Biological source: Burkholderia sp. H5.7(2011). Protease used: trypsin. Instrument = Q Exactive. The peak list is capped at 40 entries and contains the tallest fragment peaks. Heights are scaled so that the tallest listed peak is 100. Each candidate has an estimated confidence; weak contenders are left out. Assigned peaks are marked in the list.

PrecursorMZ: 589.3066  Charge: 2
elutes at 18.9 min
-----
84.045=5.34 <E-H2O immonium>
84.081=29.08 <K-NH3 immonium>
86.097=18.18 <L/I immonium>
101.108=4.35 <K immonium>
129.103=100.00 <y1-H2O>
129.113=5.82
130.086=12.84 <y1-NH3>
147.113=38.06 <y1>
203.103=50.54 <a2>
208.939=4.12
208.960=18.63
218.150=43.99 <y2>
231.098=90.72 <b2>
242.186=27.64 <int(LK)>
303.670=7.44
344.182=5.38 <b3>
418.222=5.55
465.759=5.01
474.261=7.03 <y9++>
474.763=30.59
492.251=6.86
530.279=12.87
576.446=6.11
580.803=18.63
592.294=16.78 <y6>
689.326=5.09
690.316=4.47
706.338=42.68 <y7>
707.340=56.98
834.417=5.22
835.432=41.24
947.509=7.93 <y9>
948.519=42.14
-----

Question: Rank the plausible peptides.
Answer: TELKNTGSEAK
Estimated probability: 0.99

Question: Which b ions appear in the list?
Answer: b2 and b3.